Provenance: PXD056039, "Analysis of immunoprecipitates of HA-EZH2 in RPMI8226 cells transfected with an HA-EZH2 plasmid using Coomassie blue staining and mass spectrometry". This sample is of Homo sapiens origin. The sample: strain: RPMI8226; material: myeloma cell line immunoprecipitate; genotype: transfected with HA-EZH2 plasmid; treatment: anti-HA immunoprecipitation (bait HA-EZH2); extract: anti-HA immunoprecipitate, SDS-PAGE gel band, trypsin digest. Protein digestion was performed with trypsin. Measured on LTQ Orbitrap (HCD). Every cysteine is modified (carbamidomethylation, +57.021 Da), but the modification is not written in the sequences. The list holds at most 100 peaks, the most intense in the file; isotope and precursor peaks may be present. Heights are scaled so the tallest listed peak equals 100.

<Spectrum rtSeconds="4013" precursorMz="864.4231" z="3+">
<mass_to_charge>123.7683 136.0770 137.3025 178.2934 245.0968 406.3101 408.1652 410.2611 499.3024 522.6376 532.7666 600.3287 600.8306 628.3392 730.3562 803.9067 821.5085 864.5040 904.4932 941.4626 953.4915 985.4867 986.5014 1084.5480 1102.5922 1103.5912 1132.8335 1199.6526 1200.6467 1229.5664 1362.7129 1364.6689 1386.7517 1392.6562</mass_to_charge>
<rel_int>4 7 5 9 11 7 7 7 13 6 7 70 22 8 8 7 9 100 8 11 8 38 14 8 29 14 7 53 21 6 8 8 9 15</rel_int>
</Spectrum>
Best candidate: MLDRDVGPTPM[+15.9949]YPPTYLEPGIGR
How sure: 90%
Mass error: -3.3 ppm | Matched intensity: 62% | Cleavages seen: 8 of 22 | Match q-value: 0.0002 | From protein: LIM domain-binding protein 1 (LDB1, Q86U70) | Location: 37-59 | Species: Homo sapiens | Neutral mass: 2590.247 Da | Residues the ladder does not order: M1-V6, G7-T9, P10-M11, P14-T15, Y16-L17, P19-R23
Fragment assignments:
136.0770  imm Y
245.0968  int(PM[+15.9949])
499.3024  y5
532.7666  b10-H2O 2+
600.3287  y11 2+
600.8306  y11 2+ 13C
628.3392  y6
730.3562  b6
803.9067  y14 2+
904.4932  y8
985.4867  b9
1102.5922  y10
1103.5912  y10 13C
1199.6526  y11
1200.6467  y11 13C
1229.5664  b11
1362.7129  y12
1392.6562  b12